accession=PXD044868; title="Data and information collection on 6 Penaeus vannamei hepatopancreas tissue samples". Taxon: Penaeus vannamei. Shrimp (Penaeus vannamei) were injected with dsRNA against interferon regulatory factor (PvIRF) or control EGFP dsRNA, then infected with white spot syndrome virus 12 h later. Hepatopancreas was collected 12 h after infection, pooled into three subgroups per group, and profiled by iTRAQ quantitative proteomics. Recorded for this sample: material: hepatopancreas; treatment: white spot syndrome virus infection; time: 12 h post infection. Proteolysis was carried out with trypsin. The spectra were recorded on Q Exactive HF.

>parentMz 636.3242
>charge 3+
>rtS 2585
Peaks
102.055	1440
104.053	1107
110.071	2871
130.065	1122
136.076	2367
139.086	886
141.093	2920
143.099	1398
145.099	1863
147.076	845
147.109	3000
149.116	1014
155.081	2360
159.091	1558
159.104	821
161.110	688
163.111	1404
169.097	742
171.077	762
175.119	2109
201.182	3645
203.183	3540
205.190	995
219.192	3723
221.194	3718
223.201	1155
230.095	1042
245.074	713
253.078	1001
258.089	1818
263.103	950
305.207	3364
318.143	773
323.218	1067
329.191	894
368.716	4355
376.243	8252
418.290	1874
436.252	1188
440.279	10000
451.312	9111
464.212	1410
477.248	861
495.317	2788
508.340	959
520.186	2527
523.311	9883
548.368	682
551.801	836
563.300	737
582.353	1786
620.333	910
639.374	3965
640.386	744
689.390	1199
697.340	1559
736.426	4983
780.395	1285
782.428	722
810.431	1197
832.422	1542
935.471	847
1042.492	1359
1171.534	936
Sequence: [+304.2054]-AFPC[+57.0215]FDEPGMK[+304.2054]
Estimated confidence: almost certain
Calculated monoisotopic mass: 1905.9579 Da | Mass error: -3.7 ppm | Share of listed intensity explained: 37% | Bond coverage: 8 of 10 | Protein match: Aminopeptidase (C7M84_014558, A0A423ST31) | Protein's organism: Penaeus vannamei | Residues whose order the peaks leave open: P3-C4, F5-D6
What each peak is: E immonium = 102.06, M immonium = 104.05, y4++ = 368.72, b1 = 376.24, y1 = 451.31, a2 = 495.32, b2 = 523.31, y2 = 582.35, y3 = 639.37, y4 = 736.43, b4 = 780.40, b6 = 1042.49, b7 = 1171.53